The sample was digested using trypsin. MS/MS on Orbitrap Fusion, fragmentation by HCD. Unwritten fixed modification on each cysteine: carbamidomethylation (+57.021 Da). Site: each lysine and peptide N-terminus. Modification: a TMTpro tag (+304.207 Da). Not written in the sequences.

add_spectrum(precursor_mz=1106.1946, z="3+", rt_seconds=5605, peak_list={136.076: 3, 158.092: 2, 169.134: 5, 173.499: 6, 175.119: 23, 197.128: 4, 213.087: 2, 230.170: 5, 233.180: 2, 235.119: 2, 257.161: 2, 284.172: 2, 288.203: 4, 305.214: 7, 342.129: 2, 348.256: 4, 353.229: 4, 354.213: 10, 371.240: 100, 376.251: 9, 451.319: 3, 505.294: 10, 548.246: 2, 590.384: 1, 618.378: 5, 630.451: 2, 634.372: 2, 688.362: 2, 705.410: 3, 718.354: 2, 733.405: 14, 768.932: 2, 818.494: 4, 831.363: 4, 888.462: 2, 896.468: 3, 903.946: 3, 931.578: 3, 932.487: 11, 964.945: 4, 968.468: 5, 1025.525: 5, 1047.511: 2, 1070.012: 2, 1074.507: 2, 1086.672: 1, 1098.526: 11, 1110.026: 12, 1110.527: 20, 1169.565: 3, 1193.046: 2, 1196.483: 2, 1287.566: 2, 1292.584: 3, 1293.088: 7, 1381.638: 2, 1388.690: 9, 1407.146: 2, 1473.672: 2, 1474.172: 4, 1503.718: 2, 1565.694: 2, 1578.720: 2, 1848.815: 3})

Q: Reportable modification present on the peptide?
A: Nope.

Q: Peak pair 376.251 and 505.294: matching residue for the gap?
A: Gap of 129.043 observed, consistent with residue mass 129.043 for glutamate (E).

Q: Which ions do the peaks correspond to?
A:
175.119 y1 +R
371.240 y3 +PV
718.354 y6 +MTD
932.487 y8 +TL
1047.511 y9 +D
1388.690 y12 +PLM
1503.718 y13 +D
903.946 y15(2+) +FR
968.468 y16(2+) +E
1074.507 y18(2+) +PD
1110.026 y19(2+) +A
1292.584 y22(2+) +YSD
376.251 b1 +A
505.294 b2 +E
618.378 b3 +I
733.405 b4 +D
896.468 b5 +Y
1098.526 b7 +SD
1169.565 b8 +A
1381.638 b10 +PD
964.945 b14(2+)
1070.012 b16(2+) +PL
1193.046 b18(2+) +MD
1473.672 b23(2+)
158.092 y1-NH3
257.161 y2-NH3
353.229 y3-H2O
354.213 y3-NH3
1407.146 b22-H2O(2+)
348.256 a1
590.384 a3
705.410 a4
169.134 internal-PV-CO
197.128 internal-PV
213.087 internal-PD
342.129 internal-PDE
548.246 internal-DEFR
136.076 immonium Y
305.214 whole tag
1110.527 y19(2+) M+1
1293.088 y22(2+) M+1
1474.172 b23(2+) M+1

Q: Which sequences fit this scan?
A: AEIDYSDAPDEFRDPLMDTLMTDPVR (confident)